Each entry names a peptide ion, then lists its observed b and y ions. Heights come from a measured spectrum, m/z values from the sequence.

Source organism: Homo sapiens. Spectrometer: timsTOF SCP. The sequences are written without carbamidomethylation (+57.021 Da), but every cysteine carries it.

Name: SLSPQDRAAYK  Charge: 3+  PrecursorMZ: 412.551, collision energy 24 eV
288.155 51 b3
310.176 27 y2
452.250 26 y4
474.749 76 y8++
518.265 100 y9++
574.807 30 y10++
608.352 30 y5
723.378 14 y6
851.437 21 y7
948.490 26 y8

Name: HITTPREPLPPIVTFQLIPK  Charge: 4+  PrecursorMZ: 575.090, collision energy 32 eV
244.166 83 y2
470.334 62 y4
523.293 87 b9++
571.819 99 b10++
578.360 92 y10++
745.461 72 y6
835.442 100 b7

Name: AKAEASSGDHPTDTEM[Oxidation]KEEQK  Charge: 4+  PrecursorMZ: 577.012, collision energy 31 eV
400.219 56 b4
519.742 81 y8++
533.257 72 y4
576.768 77 b12++
577.256 100 y9++
661.352 39 y5
744.835 86 y12++
830.860 89 y14++
874.376 53 y15++
1017.931 7 y18++

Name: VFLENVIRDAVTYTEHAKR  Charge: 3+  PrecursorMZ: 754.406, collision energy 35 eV
371.204 80 y6++
452.735 95 y7++
489.271 62 b4
543.801 91 b9++
579.319 38 b10++
640.353 25 y5
679.377 63 b12++
702.382 86 b6
741.400 42 y6
780.418 32 y13++
886.974 42 y15++
904.464 29 y7
1005.511 25 y8
1008.037 58 y17++
1081.571 100 y18++
1104.580 19 y9
1357.747 23 b12

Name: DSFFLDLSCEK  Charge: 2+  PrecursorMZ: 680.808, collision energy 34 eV
276.155 68 y2
350.135 82 b3
436.186 65 y3
497.203 62 b4
523.218 73 y4
636.302 65 y5
751.329 88 y6
864.413 92 y7
925.430 100 b8
1011.482 38 y8

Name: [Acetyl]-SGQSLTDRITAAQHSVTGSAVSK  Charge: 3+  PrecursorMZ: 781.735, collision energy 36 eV
315.130 100 b3
333.213 51 y3
402.162 61 b4
486.759 69 y10++
548.304 49 y6
586.307 45 y12++
616.294 37 b6
622.318 55 b12++
649.352 43 y7
672.349 76 y14++
748.420 25 y8
754.876 66 b14++
798.392 51 b15++
835.452 26 y9
847.926 61 b16++
887.422 5 b8
914.979 64 y18++
970.477 49 b19++
972.511 16 y10
1055.530 59 b21++
1101.553 58 b10
1343.691 62 y14
1371.686 13 b13

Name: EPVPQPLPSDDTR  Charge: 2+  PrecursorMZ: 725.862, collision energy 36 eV
276.167 100 y2
326.171 74 b3
391.194 64 y3
423.224 92 b4
506.221 62 y4
551.282 56 b5
690.305 60 y6
761.419 62 b7
803.389 64 y7
900.442 87 y8
1028.501 56 y9
1060.531 45 b10
1125.553 85 y10
1224.622 59 y11

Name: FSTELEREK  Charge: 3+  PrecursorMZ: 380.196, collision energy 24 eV
337.695 97 y5++
402.217 88 y6++
432.257 20 y3
452.740 65 y7++
465.198 100 b4
496.256 97 y8++
561.299 65 y4
674.383 65 y5
803.426 55 y6
863.426 35 b7
991.505 42 y8

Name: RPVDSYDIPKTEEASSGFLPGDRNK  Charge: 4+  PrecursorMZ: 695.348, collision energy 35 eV
254.161 53 b2
343.683 100 y6++
400.225 97 y7++
417.193 62 b7++
417.257 64 y3
502.270 62 y9++
532.284 60 y4
589.302 46 y11++
589.305 36 y5
636.833 58 b11++
686.358 67 y6
689.341 45 y13++
718.352 37 b6
753.863 70 y14++
765.875 51 b13++
799.442 5 y7
801.394 51 b14++
804.387 56 y15++
833.379 100 b7
844.910 60 b15++
888.426 34 b16++
916.937 47 b17++
916.961 59 y17++
946.463 33 b8
946.510 42 y8
990.471 50 b18++
1181.563 58 b22++

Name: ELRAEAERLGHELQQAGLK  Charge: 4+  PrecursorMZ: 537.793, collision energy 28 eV
388.255 39 y4
512.283 62 y9++
516.314 34 y5
599.315 46 b5
631.834 83 b11++
644.373 42 y6
696.355 86 b12++
752.897 66 b13++
816.926 100 b14++
880.956 46 b15++
886.499 26 y8
944.985 28 b17++

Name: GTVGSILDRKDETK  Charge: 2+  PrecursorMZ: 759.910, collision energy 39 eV
315.166 84 b4
377.203 48 y3
620.325 100 y5
743.393 66 b8
776.426 65 y6
891.453 73 y7
1004.537 75 y8
1117.621 9 y9
1142.616 25 b11
1204.653 64 y10
1261.675 9 y11

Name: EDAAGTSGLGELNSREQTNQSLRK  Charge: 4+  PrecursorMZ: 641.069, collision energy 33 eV
245.077 85 b2
316.114 75 b3
387.151 45 b4
416.298 37 y3
503.330 72 y4
545.220 37 b6
630.344 61 y10++
631.389 18 y5
632.252 86 b7
673.860 61 y11++
689.274 33 b8
730.882 52 y12++
745.432 33 y6
787.424 58 y13++
846.479 35 y7
851.945 54 y14++
880.456 81 y15++
936.998 54 y16++
965.509 100 y17++
1009.025 54 y18++
1103.580 26 y9
1458.682 42 b15